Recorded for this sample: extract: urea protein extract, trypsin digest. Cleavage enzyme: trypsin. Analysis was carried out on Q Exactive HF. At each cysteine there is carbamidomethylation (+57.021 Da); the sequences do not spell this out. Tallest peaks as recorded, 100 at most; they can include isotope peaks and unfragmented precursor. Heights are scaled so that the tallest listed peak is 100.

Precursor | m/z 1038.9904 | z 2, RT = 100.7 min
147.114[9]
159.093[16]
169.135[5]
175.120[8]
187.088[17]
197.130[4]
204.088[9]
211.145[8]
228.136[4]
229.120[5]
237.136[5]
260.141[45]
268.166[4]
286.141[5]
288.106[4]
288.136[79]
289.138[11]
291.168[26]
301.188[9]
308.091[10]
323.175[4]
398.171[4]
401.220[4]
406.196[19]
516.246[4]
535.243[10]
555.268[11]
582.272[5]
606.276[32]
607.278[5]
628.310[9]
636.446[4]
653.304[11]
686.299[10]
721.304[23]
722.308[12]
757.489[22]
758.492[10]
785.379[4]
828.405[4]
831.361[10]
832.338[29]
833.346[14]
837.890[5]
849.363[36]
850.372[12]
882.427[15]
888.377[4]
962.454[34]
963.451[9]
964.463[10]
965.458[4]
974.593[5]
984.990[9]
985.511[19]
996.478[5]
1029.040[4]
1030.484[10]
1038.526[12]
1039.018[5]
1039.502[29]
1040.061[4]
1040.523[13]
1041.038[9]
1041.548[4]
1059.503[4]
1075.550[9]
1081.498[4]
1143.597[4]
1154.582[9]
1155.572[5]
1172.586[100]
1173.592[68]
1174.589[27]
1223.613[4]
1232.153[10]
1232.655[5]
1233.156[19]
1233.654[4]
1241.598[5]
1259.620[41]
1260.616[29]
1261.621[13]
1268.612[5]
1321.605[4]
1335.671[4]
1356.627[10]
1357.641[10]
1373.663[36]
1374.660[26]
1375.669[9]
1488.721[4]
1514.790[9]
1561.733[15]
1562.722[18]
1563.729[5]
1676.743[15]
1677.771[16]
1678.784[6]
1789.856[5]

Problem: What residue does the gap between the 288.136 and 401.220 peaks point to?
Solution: Gap: 113.084 | Match: leucine or isoleucine (L/I) | Residue mass: 113.084

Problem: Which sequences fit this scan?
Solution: TWLDGMNSPLIQDAEDGSK (99%)

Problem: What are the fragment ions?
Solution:
m/z 147.114: y1+
m/z 159.093: imm(W)
m/z 211.145: internal PL
m/z 229.120: internal LD
m/z 260.141: a2+
m/z 286.141: internal LDG
m/z 288.136: b2+
m/z 289.138: b2+ M+1
m/z 291.168: y3+
m/z 401.220: b3+
m/z 406.196: y4+
m/z 516.246: b4+
m/z 535.243: y5+
m/z 606.276: y6+
m/z 607.278: y6+ M+1
m/z 686.299: b6-H2O+
m/z 721.304: y7+
m/z 722.308: y7+ M+1
m/z 832.338: y8-NH3+
m/z 833.346: y8-NH3+ M+1
m/z 849.363: y8+
m/z 850.372: y8+ M+1
m/z 962.454: y9+
m/z 963.451: y9+ M+1
m/z 964.463: y9+ M+2
m/z 965.458: y9+ M+3
m/z 1154.582: y11-H2O+
m/z 1172.586: y11+
m/z 1173.592: y11+ M+1
m/z 1174.589: y11+ M+2
m/z 1241.598: y12-H2O+
m/z 1259.620: y12+
m/z 1260.616: y12+ M+1
m/z 1261.621: y12+ M+2
m/z 1356.627: y13-NH3+
m/z 1357.641: y13-NH3+ M+1
m/z 1373.663: y13+
m/z 1374.660: y13+ M+1
m/z 1375.669: y13+ M+2
m/z 1561.733: y15+
m/z 1676.743: y16+

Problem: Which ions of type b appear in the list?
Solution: b2, b3 and b4.

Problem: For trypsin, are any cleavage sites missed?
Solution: No site was missed.